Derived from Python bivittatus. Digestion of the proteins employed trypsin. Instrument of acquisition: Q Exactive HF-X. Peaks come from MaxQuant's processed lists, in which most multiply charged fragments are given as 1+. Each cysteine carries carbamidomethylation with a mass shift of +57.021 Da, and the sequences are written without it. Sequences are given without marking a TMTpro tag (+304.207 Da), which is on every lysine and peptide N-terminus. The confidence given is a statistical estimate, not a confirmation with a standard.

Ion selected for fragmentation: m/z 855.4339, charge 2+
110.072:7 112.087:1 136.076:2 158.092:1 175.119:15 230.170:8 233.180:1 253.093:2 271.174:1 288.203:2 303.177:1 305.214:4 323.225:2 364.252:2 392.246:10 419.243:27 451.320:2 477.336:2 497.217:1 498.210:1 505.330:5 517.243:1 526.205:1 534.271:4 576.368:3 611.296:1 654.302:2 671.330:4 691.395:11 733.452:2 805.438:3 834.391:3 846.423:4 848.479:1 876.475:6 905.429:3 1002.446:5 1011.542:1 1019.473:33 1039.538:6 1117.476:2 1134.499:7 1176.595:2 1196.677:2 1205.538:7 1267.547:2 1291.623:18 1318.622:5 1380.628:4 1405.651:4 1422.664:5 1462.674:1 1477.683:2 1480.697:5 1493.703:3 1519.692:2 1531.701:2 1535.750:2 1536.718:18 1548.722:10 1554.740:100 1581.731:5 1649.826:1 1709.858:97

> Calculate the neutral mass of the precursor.
1708.853 Da, found by subtracting 1.00728 from the m/z and multiplying the difference by 2.

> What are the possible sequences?
SIADNAYHDMLR
Assignment confidence: confident, 99%

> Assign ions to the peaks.
imm. H 110.072, imm. R-NH3 112.087, imm. Y 136.076, y1-NH3 158.092, y1 175.119, int(HD) 253.093, y2-NH3 271.174, y2 288.203, tag ion 305.214, a1 364.252, b1 392.246, y3 419.243, a2 477.336, int(HDML) 497.217, b2 505.330, y4-NH3 517.243, y4 534.271, b3 576.368, y5-NH3 654.302, y5 671.330, b4 691.395, b5 805.438, y6 834.391, parent-H2O^2 846.423, a6 848.479, b6 876.475, y7 905.429, y8-NH3 1002.446, a7 1011.542, y8 1019.473, b7 1039.538, y9-NH3 1117.476, y9 1134.499, b8 1176.595, y10 1205.538, b9 1291.623, y11 1318.622, b10 1422.664, b11 1535.750, parent 1709.858